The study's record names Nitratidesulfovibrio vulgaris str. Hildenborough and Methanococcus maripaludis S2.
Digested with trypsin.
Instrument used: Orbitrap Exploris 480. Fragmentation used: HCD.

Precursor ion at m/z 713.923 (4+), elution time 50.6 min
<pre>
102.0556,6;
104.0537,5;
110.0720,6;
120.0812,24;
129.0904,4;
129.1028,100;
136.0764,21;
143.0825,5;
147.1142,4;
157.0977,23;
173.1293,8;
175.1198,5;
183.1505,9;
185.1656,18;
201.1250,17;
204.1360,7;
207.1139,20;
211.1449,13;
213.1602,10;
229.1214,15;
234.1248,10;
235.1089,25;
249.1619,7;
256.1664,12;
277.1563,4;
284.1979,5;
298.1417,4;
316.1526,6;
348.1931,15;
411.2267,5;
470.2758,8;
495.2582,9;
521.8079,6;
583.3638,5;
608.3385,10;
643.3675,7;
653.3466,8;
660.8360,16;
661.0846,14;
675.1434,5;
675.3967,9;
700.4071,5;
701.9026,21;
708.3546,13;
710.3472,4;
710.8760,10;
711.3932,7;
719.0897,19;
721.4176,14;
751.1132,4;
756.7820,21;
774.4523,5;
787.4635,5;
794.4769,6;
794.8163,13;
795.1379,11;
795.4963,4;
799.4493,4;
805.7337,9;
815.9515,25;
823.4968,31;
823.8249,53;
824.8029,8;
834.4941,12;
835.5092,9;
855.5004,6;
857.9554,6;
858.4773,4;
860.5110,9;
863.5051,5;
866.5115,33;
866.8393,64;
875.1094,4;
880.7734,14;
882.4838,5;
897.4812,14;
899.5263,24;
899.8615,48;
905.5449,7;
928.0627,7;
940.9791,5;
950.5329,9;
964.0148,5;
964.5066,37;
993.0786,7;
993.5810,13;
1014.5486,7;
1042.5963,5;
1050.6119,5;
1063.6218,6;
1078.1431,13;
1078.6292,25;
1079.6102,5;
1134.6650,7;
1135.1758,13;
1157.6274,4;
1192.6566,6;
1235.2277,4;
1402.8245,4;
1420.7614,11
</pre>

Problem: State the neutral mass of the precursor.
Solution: Using (m/z − 1.00728) × 4, the mass is 2851.663 Da.

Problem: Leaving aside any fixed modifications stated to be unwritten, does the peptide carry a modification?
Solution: Nope.

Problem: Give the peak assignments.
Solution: 129.1028 a2, 866.8393 y24³⁺ isotope, 823.8249 y23³⁺ isotope, 899.8615 y25³⁺ isotope, 866.5115 y24³⁺, 823.4968 y23³⁺, 899.5263 y25³⁺, 120.0812 F immonium, 157.0977 b2, 756.7820 y21³⁺, 719.0897 y20³⁺, 721.4176 y7, 1078.1431 y20²⁺, 794.8163 y22³⁺ isotope, 993.5810 y18²⁺ isotope, 1135.1758 y21²⁺ isotope, 256.1664 b3, 834.4941 y8, 608.3385 y6, 495.2582 y5, 993.0786 y18²⁺, 905.5449 y9, 1134.6650 y21²⁺, 204.1360 y2, 643.3675 y12²⁺, 316.1526 internal-VES, 794.4769 y22³⁺, 102.0556 E immonium, 110.0720 H immonium, 521.8079 y10²⁺, 863.5051 y16²⁺, 1042.5963 y10, 104.0537 M immonium, 284.1979 internal-LLG, 298.1417 internal-VES-H2O, 1157.6274 y11, 147.1142 y1

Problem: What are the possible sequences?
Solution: GVVESLLGIMKQAIKKDHALLISGFGK
ID confidence: 99%